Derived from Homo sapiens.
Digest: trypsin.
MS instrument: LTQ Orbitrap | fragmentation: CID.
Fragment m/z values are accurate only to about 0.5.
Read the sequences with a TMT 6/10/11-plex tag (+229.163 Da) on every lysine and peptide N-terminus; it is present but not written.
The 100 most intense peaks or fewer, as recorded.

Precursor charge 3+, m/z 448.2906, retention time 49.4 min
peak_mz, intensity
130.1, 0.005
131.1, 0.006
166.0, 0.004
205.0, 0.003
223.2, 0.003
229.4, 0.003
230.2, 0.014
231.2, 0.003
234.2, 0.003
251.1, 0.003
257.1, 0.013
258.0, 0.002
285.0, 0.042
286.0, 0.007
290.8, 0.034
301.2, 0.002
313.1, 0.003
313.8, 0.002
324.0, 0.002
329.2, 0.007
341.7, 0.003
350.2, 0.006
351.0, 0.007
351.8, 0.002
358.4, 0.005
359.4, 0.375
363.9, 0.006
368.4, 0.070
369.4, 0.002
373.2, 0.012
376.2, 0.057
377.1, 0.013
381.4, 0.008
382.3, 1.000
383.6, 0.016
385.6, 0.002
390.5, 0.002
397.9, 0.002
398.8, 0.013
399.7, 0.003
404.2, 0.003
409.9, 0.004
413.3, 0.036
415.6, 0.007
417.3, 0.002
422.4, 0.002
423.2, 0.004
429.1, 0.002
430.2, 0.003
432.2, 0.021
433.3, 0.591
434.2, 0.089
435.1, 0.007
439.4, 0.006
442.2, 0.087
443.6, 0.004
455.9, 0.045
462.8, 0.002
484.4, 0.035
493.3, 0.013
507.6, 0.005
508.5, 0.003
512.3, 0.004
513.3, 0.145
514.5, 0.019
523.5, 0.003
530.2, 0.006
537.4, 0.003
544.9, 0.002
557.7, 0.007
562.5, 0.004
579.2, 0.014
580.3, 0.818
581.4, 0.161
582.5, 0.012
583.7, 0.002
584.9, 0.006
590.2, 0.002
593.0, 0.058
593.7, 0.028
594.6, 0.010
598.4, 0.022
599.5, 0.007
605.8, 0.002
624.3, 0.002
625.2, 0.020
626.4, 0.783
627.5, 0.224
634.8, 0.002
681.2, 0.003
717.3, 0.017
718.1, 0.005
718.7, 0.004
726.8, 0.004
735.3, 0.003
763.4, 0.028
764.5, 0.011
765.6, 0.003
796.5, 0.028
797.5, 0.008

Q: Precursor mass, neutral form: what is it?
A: In daltons, 1341.850, from (m/z − 1.00728) × 3.

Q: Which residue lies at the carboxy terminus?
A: That is lysine (K).

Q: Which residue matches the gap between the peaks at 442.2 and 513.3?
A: The spacing comes out at 71.1. That corresponds to alanine (A), residue mass 71.0.

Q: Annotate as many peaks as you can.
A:
m/z 290.8: y3^2
m/z 359.4: y4^2
m/z 376.2: y1
m/z 377.1: y1+i
m/z 382.3: b5^2
m/z 433.3: y2
m/z 434.2: y2+i
m/z 442.2: b2
m/z 455.9: b6^2
m/z 484.4: b7^2
m/z 513.3: b3
m/z 514.5: b3+i
m/z 580.3: y3
m/z 581.4: y3+i
m/z 626.4: b4
m/z 627.5: b4+i
m/z 763.4: b5
m/z 764.5: b5+i

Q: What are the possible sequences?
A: VLAIHFGK (firm, 99%)

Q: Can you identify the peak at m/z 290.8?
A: m/z 290.8: y3^2, the last 3 residues (FGK), charge 2+.

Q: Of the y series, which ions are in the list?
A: y1, y2, y3 and y4.